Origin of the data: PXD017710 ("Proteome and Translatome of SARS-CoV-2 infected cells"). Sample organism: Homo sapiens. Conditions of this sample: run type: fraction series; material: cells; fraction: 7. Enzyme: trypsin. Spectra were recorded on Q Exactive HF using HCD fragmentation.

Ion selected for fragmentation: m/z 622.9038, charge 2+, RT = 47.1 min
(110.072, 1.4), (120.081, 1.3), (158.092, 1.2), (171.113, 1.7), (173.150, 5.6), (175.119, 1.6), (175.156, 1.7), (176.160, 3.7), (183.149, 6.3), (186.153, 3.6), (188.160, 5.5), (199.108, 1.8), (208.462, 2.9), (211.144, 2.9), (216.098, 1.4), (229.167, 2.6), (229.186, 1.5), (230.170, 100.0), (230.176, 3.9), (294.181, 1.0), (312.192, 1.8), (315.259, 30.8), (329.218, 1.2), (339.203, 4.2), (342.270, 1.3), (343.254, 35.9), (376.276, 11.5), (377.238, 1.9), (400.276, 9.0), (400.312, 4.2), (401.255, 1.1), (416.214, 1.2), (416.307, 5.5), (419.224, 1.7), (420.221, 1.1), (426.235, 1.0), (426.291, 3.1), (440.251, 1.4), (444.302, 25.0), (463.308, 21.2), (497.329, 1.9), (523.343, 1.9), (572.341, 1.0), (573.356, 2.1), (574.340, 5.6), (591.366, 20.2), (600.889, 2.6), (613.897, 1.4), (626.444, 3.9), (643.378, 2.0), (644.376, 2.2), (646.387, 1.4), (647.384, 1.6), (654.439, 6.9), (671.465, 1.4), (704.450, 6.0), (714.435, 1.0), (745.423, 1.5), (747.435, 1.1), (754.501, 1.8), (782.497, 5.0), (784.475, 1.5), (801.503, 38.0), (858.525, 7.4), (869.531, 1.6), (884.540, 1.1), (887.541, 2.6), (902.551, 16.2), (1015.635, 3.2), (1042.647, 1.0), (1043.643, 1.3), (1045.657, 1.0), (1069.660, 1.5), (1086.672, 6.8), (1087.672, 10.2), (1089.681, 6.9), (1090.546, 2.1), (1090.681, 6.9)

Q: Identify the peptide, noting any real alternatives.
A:
- (+229.16)-ITPIQSK(+229.16) - 99%

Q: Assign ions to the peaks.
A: 376.276 (y1), 463.308 (y2), 591.366 (y3), 704.450 (y4), 801.503 (y5), 401.255 (y5 2+), 902.551 (y6), 343.254 (b1), 444.302 (b2), 654.439 (b4), 782.497 (b5), 869.531 (b6), 573.356 (y3-H2O), 574.340 (y3-NH3), 784.475 (y5-NH3), 884.540 (y6-H2O), 426.291 (b2-H2O), 523.343 (b3-H2O), 315.259 (a1), 416.307 (a2), 626.444 (a4), 754.501 (a5), 613.897 (parent-H2O 2+), 171.113 (int TP-CO), 183.149 (int PI-CO), 199.108 (int TP), 211.144 (int PI), 216.098 (int QS), 294.181 (int TPI-H2O), 312.192 (int TPI), 339.203 (int PIQ), 426.235 (int PIQS), 440.251 (int TPIQ), 230.170 (cleaved tag)

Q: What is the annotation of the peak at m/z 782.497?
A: Peak m/z 782.497 -> b5: the first 5 residues (ITPIQ), charge 1+.